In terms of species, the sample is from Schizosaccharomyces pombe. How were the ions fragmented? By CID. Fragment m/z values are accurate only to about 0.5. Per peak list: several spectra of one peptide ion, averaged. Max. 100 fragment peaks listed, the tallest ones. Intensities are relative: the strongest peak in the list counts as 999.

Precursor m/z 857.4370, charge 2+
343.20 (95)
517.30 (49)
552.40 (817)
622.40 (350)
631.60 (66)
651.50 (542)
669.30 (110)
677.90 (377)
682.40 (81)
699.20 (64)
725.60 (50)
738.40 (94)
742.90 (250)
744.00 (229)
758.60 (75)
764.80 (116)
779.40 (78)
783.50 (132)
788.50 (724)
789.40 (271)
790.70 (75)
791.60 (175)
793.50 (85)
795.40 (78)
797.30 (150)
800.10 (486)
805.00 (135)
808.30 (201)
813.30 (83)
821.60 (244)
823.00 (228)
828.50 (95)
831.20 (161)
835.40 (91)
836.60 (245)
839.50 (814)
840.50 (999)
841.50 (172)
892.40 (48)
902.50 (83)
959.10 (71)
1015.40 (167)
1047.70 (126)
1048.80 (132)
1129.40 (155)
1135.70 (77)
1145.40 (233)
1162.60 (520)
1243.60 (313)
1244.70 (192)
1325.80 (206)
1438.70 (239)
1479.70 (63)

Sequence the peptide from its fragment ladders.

Charge 2+ and m/z 857.4370 put the neutral mass of the precursor at 1712.859 Da.

y series | from C-terminus | start H2O + H+ (19.018):
y ion 552.40: +533.38 = a gap that this step does not resolve
y ion 651.50: +99.10 = V
y ion 788.50: +137.00 = H
y ion 1015.40: +226.90 = a gap that fits A + R, or K/Q + V, or L/I + N (order open)
y ion 1243.60: +228.20 = a gap that fits D + L/I, or E + V, or M + P, or N + N (order open)
MH+ - last y ion: 470.27 = a gap that this step does not resolve

In the b series, reading runs from the N-terminus and begins at a proton (1.007):
b ion 343.20: +342.19 = a gap that fits R + W (order open)
b ion 699.20: +356.00 = a gap that this step does not resolve
b ion 813.30: +114.10 = N
b ion 1162.60: +349.30 = a gap that fits W + Y (order open)
b ion 1325.80: +163.20 = Y
b ion 1438.70: +112.90 = L/I
Going from the last b ion to the whole peptide (MH+ minus water): 257.16 = a gap that fits A + W, or E + K/Q, or R + T (order open)

Given the precursor mass, the b ion at 343.20 and the y ion at 1243.60 break bonds that are 128.07 apart: K/Q
Given the precursor mass, the b ion at 813.30 and the y ion at 788.50 break bonds that are 113.07 apart: L/I

Putting the steps together: <342.19>(K/Q)<228.20>NLHVYL<257.16>. This is not a full sequence. I and L are not distinguished.

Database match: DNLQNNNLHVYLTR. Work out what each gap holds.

Gap 342.19 -> DNL (342.154)
Gap 228.20 -> NN (228.086)
Gap 257.16 -> TR (257.149)
Its calculated mass is 1712.859 Da, and the precursor gives 1712.859.

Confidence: 0.99
Fragment matches: 552.40: y4, 651.50: y5, 788.50: y6, 1015.40: y8, 1243.60: y10, 622.40: y10^2, 742.90: y12^2, 800.10: y13^2, 343.20: b3, 699.20: b6, 813.30: b7, 1162.60: b10, 1325.80: b11, 1438.70: b12, 682.40: b6-NH3, 795.40: b7-H2O, 789.40: y6+i, 1244.70: y10+i